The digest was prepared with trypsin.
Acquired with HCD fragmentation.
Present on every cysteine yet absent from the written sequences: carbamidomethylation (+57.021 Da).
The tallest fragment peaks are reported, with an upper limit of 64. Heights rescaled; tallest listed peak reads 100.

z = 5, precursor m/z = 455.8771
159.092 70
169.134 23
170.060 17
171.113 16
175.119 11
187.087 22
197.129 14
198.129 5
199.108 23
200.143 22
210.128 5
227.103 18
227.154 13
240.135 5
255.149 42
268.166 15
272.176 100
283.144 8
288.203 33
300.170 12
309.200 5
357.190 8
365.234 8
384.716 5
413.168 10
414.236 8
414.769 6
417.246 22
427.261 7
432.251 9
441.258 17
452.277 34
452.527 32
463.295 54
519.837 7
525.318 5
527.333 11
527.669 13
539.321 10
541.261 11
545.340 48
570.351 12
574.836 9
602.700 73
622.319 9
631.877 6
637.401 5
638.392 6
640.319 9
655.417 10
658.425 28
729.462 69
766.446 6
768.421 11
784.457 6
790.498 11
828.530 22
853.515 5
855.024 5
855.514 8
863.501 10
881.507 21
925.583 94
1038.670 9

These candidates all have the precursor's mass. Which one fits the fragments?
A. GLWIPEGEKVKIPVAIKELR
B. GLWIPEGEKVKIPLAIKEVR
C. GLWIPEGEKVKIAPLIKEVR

A, GLWIPEGEKVKIPVAIKELR.

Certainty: 99%
What each peak is:
- 272.176: internal-LW-CO
- 925.583: y8
- 602.700: y16+++
- 159.092: Imm-W
- 729.462: y6
- 463.295: y8++
- 545.340: y4
- 452.277: p-H2O^5
- 288.203: y2
- 658.425: y5
- 169.134: internal-PV-CO
- 199.108: internal-PE-CO
- 417.246: y3
- 828.530: y7
- 227.103: internal-PE
- 171.113: b2
- 268.166: internal-PVA
- 197.129: internal-PV
- 527.669: y14+++ 13C
- 300.170: internal-LW
- 570.351: y15+++
- 527.333: y14+++
- 541.261: internal-PEGEK
- 790.498: y14++
- 175.119: y1
- 413.168: internal-PEGE
- 1038.670: y9
- 357.190: b3
- 414.236: internal-GEKV
- 365.234: y6++
- 519.837: y9++
- 414.769: y7++
- 855.024: y15++
- 309.200: y8+++